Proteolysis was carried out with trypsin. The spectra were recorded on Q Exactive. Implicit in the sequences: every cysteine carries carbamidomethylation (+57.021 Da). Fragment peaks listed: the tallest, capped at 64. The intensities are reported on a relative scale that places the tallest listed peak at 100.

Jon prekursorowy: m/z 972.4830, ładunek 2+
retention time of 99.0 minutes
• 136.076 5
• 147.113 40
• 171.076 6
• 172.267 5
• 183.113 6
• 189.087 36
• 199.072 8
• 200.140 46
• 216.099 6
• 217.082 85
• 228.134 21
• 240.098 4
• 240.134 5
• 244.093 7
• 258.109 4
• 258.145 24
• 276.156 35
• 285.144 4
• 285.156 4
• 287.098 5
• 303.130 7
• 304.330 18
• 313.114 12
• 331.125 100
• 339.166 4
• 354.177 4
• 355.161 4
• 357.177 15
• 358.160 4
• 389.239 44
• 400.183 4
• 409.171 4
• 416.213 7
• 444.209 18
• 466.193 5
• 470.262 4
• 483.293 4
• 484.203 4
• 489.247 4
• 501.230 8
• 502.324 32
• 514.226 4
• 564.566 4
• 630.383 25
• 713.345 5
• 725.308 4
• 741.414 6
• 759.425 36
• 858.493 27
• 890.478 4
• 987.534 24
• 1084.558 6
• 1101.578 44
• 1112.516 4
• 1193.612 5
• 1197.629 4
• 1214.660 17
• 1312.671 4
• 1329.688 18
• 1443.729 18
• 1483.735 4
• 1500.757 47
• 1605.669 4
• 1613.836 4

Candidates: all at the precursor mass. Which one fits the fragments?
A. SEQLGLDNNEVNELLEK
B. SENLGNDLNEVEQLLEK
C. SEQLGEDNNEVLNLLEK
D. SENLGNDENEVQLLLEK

SENLGNDLNEVEQLLEK, candidate B.

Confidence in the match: confident, 99%
Explained peaks:
147.11 y1
189.09 a2
199.07 b2-H2O
200.14 NL-CO internal
216.10 EN-CO internal
217.08 b2
228.13 NL internal
240.10 EQ-H2O internal
244.09 EN internal
258.11 EQ internal
258.15 y2-H2O
276.16 y2
285.16 NLG internal
287.10 GND internal
303.13 a3
313.11 b3-H2O
331.13 b3
339.17 ENL-H2O internal
357.18 ENL internal
358.16 EVE internal
389.24 y3
400.18 LGND internal
416.21 a4
444.21 b4
470.26 VEQL internal
484.20 b5-NH3
501.23 b5
502.32 y4
630.38 y5
741.41 y6-H2O
759.43 y6
858.49 y7
987.53 y8
1084.56 y9-NH3
1101.58 y9
1197.63 y10-NH3
1214.66 y10
1312.67 y11-NH3
1329.69 y11
1443.73 y12
1483.74 y13-NH3
1500.76 y13
1613.84 y14